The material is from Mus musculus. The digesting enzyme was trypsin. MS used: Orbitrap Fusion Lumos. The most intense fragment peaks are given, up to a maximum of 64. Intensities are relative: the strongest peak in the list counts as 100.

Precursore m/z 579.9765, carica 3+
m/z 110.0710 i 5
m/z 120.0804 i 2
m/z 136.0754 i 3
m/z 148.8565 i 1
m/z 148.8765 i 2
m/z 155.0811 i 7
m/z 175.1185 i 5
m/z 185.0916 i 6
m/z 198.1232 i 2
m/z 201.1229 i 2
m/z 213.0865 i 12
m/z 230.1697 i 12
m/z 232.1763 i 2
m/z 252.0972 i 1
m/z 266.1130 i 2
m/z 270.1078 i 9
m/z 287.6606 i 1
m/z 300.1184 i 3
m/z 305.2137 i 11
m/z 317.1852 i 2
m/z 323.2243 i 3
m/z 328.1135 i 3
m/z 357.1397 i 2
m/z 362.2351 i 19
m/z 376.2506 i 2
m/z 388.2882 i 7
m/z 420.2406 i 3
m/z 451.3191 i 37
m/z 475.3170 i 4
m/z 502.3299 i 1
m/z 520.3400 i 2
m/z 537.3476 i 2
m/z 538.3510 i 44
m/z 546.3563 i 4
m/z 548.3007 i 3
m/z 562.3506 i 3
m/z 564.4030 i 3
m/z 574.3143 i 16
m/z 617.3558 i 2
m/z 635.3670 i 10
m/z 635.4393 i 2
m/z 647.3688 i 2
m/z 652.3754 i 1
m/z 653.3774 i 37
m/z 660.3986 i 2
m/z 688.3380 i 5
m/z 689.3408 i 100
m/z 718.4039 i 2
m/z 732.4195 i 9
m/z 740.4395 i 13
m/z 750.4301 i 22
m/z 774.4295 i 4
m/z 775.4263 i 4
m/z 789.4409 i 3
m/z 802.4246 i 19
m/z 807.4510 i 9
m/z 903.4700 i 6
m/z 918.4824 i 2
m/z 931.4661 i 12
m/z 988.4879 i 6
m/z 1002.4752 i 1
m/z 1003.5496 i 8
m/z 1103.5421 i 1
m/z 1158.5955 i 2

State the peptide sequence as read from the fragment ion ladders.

Precursor: m/z 579.9765; charge: 3+; neutral mass: 1736.908 Da.

y-ion ladder, read starting at the C-terminus, from H2O plus a proton (19.018):
y1 451.3191: +432.3013 = K(+304.21)
y2 538.3510: +87.0319 = S
y3 653.3774: +115.0264 = D
y4 750.4301: +97.0527 = P
y5 807.4510: +57.0209 = G
From the last y ion to the whole peptide (MH+): 930.46 = a gap, left open

b series, reading in from the N-terminus, initial value a proton (1.007):
b1 362.2351: +361.2278 = G with the terminal +304.21
b3 574.3143: +212.0792 = a gap, perhaps D + P
b4 689.3408: +115.0265 = D
b5 802.4246: +113.0838 = L/I
b6 931.4661: +129.0415 = E
b7 988.4879: +57.0218 = G

Reading, N- to C-terminus: (tmtpro)-G<gap 212.0792>DLEGPDSK(tmtpro) (unresolved stretches are given as masses). I and L are not distinguished.

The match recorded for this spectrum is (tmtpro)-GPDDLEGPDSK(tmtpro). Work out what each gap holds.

PD weighs 212.080, for the gap of 212.0792.
Total: 1736.908 Da calculated, 1736.908 Da from the precursor.

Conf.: very high, 99%
What each peak is: 155.0811: internal GP, 185.0916: internal PD-CO, 213.0865: internal PD, 270.1078: internal GPD, 300.1184: internal PDS, 305.2137: whole tag, 328.1135: internal PDD, 357.1397: internal GPDS, 362.2351: b1+, 451.3191: y1+, 520.3400: y2-H2O+, 538.3510: y2+, 574.3143: b3+, 635.3670: y3-H2O+, 653.3774: y3+, 689.3408: b4+, 732.4195: y4-H2O+, 750.4301: y4+, 774.4295: a5+, 789.4409: y5-H2O+, 802.4246: b5+, 807.4510: y5+, 903.4700: a6+, 918.4824: y6-H2O+, 931.4661: b6+, 988.4879: b7+